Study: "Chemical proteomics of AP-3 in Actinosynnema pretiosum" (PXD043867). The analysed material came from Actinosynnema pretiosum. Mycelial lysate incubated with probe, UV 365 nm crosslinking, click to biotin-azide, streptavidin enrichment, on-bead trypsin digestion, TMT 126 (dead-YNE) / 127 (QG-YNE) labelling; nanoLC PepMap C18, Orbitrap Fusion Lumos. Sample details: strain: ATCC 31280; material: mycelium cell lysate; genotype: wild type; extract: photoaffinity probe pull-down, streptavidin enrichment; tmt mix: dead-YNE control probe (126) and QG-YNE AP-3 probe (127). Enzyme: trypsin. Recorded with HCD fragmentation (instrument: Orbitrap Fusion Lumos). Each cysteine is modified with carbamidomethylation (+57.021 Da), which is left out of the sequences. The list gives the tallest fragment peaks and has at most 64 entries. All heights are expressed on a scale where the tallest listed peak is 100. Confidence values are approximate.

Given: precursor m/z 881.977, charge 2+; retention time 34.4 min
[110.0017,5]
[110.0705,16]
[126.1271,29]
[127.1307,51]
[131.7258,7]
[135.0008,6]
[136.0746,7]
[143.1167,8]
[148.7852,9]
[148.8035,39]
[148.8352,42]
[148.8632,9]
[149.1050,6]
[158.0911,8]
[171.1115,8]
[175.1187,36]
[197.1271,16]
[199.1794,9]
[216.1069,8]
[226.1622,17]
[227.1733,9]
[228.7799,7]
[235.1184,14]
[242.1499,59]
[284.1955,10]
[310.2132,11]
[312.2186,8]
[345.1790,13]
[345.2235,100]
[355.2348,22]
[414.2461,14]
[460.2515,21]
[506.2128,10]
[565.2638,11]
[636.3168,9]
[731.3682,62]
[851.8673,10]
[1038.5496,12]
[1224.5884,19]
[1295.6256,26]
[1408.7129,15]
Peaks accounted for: 175.1187 y1, 345.2235 y3, 460.2515 y4, 731.3682 y7, 1224.5884 y12, 1295.6256 y13, 1408.7129 y14, 242.1499 b3, 355.2348 b4, 158.0911 y1-NH3, 143.1167 internal GI-CO, 171.1115 internal GI, 199.1794 internal IL-CO, 227.1733 internal IL, 235.1184 internal HP, 284.1955 internal GIL, 110.0705 H immonium
Peptide call: AGILLAGEGLHPSSN(deam)AVR [99%]
Elemental formula: C76H127N23O25
Theoretical neutral mass: 1761.9373 Da
Explained intensity: 55%
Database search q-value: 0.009
From protein: YciI family protein (KCV87_24915, A0AA45L3T0)
Location: 37-54
Organism: Actinosynnema pretiosum
Residues the ladder does not order: A1-I3, G7-H11, P12-S14, A16-V17